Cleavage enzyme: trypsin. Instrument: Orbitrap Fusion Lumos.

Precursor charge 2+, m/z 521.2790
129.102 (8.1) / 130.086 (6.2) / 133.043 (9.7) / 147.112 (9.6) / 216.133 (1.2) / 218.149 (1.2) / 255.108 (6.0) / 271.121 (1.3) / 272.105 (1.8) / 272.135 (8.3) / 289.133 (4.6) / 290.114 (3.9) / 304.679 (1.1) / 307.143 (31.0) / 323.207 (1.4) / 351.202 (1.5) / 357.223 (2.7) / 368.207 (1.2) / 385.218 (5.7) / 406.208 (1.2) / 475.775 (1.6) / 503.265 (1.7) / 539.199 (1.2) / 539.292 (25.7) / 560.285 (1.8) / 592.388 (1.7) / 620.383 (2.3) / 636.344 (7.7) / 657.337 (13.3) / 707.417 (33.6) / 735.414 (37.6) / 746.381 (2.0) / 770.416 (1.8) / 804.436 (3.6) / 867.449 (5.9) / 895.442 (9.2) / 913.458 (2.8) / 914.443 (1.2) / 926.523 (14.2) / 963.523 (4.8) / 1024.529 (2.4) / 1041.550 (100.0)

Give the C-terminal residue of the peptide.
Lysine, K.

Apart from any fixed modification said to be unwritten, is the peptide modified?
Yes, the peptide carries carbamidomethylation on C8.

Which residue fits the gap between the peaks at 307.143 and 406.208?
The gap comes to 99.065. The residue that fits is valine (V), residue mass 99.068.

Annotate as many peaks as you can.
ion	m/z
y1	147.112
y2	307.143
y3	406.208
y4	503.265
y5	560.285
y6	657.337
y7	770.416
y8	926.523
b2	272.135
b3	385.218
b5	539.292
b6	636.344
b7	735.414
b7++	368.207
b8	895.442
y1-H2O	129.102
y1-NH3	130.086
y2-H2O	289.133
y2-NH3	290.114
b2-NH3	255.108
a3	357.223
a7	707.417
a8	867.449
p	1041.550
internal PGPV	351.202
immonium C(cam)	133.043

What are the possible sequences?
DRIPGPVC(cam)K - 0.99

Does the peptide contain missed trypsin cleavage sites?
It contains 1, located after R2.

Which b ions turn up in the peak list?
b2, b3, b5, b6, b7 and b8.

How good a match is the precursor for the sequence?
Compared with the calculated m/z (521.2791), the error amounts to -0.2 ppm.